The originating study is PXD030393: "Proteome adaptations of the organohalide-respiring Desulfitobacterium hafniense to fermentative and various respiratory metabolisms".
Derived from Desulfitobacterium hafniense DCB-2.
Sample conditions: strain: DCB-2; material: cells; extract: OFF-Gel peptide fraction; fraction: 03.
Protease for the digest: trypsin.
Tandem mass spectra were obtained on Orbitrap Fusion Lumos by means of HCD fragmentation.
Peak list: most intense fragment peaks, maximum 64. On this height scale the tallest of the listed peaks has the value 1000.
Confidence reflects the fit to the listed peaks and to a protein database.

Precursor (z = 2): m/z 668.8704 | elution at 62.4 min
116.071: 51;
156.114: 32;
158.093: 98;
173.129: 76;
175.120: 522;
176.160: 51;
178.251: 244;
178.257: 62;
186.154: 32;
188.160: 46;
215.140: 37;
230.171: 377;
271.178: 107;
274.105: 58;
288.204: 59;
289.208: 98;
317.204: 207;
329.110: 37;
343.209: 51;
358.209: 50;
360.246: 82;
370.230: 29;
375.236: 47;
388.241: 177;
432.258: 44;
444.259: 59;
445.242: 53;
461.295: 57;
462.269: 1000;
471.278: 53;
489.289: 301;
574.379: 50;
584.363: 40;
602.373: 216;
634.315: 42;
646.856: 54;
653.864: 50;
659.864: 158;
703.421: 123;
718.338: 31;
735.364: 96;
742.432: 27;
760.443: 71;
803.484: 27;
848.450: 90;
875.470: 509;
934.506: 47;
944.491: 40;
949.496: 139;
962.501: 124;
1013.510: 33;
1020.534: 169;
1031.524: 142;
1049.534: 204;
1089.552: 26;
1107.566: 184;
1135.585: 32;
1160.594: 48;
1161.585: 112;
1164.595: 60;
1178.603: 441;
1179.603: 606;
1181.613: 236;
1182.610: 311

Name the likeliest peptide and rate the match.
1) [TMT6plex]-SATLTGDSSIR, probability 0.99

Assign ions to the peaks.
158.093 y1-NH3, 175.120 y1, 215.140 internal TL, 230.171 whole tag, 271.178 y2-NH3, 274.105 internal TGD, 288.204 y2, 289.208 a1, 317.204 b1, 358.209 y3-NH3, 360.246 a2, 370.230 b2-H2O, 375.236 y3, 388.241 b2, 444.259 y4-H2O, 445.242 y4-NH3, 461.295 a3, 462.269 y4, 471.278 b3-H2O, 489.289 b3, 574.379 a4, 584.363 b4-H2O, 602.373 b4, 634.315 y6, 659.864 precursor-H2O^2, 703.421 b5, 718.338 y7-NH3, 735.364 y7, 742.432 b6-H2O, 760.443 b6, 848.450 y8, 875.470 b7, 934.506 a8, 944.491 b8-H2O, 949.496 y9, 962.501 b8, 1020.534 y10, 1031.524 b9-H2O, 1049.534 b9

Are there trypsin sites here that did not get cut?
Count: 0.

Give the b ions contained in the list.
b1, b2, b3, b4, b5, b6, b7, b8 and b9.